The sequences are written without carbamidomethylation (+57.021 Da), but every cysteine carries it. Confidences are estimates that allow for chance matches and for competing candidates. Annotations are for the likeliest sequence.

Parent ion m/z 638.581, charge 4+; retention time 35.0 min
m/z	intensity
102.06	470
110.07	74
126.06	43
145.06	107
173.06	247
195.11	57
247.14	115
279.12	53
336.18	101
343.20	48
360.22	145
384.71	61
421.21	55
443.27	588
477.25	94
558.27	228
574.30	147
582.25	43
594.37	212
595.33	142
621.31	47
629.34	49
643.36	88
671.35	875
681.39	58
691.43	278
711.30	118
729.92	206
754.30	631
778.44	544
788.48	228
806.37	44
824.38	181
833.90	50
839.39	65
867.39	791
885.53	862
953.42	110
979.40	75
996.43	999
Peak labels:
594.37,y5
691.43,y6
788.48,y7
885.53,y8
443.27,y8++
681.39,y12++
729.92,y13++
778.44,y14++
173.06,b1
754.30,b6
867.39,b7
996.43,b8
833.90,b14++
145.06,a1
839.39,a7
195.11,int(PP)
421.21,int(EPPP)
477.25,int(PEHI)
558.27,int(PPPEH)
574.30,int(PPEHI)
671.35,int(PPPEHI)
102.06,immonium E
110.07,immonium H
ID: (carb)-ELSHEDLEPPPEHIPPPPRPPK [strong]
Formula: C115H175N31O35; Theoretical neutral mass: 2550.2867 Da; Bond coverage: 10 of 21; Protein match: Tyrosine-protein phosphatase non-receptor type 1 (PTPN1, P18031); Organism: Homo sapiens; Stretches of unproven order: L2-D6, P11-I14, P18-K22

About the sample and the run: The material is from Homo sapiens. Sample conditions: clinical group: histologically normal; time: adult; material: monocytes; extract: basic reversed-phase peptide fractionation; method: basic reversed-phase fractionation, LTQ Orbitrap Velos; fraction: 20. The sample was digested using trypsin. The peptide ions were fragmented by HCD.